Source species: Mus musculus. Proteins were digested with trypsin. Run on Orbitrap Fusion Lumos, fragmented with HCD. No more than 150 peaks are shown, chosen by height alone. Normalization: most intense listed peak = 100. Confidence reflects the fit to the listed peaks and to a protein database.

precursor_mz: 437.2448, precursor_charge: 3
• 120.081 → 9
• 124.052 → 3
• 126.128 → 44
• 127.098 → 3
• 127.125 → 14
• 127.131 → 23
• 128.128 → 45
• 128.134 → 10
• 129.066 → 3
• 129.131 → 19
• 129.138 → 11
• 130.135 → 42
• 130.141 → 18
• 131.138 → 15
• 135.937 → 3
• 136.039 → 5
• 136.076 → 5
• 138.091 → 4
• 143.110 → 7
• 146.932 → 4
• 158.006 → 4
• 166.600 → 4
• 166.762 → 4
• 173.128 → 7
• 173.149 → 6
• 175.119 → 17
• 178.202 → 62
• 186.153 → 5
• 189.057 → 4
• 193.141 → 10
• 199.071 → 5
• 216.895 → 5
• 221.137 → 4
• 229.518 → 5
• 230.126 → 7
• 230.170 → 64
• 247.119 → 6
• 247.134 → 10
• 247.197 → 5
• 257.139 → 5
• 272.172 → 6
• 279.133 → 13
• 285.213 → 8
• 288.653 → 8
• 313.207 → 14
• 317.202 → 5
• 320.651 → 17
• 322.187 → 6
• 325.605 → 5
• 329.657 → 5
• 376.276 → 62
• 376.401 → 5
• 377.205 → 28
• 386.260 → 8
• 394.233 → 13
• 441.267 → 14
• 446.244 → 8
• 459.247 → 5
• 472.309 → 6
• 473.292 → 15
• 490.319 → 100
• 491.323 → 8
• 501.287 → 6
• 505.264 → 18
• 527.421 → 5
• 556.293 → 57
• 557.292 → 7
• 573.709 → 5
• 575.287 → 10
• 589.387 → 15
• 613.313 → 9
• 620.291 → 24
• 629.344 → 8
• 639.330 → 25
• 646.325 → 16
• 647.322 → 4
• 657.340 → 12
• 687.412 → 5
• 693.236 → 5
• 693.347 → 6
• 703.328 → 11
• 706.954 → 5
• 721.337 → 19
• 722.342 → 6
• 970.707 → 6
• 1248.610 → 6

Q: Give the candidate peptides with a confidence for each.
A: [TMT6plex]-M[Oxidation]QDTVNK[TMT6plex] (prob. 99%)

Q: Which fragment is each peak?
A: 126.128 (tag reporter) | 127.125 (tag reporter) | 127.131 (tag reporter) | 128.128 (tag reporter) | 128.134 (tag reporter) | 129.131 (tag reporter) | 129.138 (tag reporter) | 130.135 (tag reporter) | 130.141 (tag reporter) | 131.138 (tag reporter) | 230.170 (intact tag) | 376.276 (y1) | 377.205 (b1) | 394.233 (y5-H2O(2+)) | 441.267 (b2-CH4SO) | 472.309 (y2-H2O) | 473.292 (y2-NH3) | 490.319 (y2) | 491.323 (y2 iso1) | 505.264 (b2) | 556.293 (b3-CH4SO) | 557.292 (b3-CH4SO iso1) | 589.387 (y3) | 620.291 (b3) | 657.340 (b4-CH4SO) | 693.347 (a4) | 703.328 (b4-H2O) | 721.337 (b4) | 722.342 (b4 iso1)

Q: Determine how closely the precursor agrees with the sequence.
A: The calculated m/z equals 437.2444; accordingly, the error equals +0.9 ppm.

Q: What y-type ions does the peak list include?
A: y1, y2 and y3.

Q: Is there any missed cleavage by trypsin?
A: None were missed.